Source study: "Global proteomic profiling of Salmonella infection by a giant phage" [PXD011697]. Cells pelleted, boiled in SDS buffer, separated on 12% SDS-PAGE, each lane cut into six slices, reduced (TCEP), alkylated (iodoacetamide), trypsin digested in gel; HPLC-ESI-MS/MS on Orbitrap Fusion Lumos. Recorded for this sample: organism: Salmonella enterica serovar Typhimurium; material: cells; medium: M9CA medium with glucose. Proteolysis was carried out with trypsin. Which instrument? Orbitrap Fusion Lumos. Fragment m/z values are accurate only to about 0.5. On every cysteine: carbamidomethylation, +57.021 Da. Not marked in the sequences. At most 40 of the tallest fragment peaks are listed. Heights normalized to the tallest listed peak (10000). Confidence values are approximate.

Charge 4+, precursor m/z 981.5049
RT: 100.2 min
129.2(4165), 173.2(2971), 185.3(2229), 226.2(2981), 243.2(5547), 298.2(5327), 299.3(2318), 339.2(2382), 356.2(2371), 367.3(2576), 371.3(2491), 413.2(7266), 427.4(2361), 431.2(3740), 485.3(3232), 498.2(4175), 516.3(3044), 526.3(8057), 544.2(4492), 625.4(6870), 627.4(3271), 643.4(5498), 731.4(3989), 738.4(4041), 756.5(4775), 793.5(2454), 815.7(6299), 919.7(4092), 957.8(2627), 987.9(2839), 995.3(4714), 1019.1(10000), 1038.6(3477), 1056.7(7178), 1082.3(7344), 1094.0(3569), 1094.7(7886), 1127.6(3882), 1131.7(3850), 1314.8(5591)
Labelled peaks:
371.3: y3 +HSK
485.3: y4 +N
243.2: y4 2+
731.4: y6 +FV
815.7: y14 2+
1038.6: y18 2+
1082.3: y19 2+ +S
1131.7: y20 2+ +V
1314.8: y24 2+
919.7: y25 3+ +K
957.8: y26 3+ +N
995.3: y27 3+ +L
1019.1: y28 3+ +A
1056.7: y29 3+ +I
1094.7: y30 3+ +L
1127.6: y31 3+ +V
431.2: b4
544.2: b5 +L
643.4: b6 +V
756.5: b7 +L
129.2: y1-H2O
413.2: b4-H2O
526.3: b5-H2O
625.4: b6-H2O
738.4: b7-H2O
173.2: a2
Hits: {"EADDLVLIALNKPVGIVSTTEDGERDNIVDFVNHSK": "almost certain"}
Modifications: none; Elemental formula: C170H276N46O60; Precursor mass error: -1.4 ppm; Share of listed intensity explained: 76%; Cleavages seen: 16 of 35; Precursor neutral mass: 3921.990 Da; Residues whose order the peaks leave open: E1-D4, P13-I16, T19-D22, G23-D30, F31-V32, H34-K36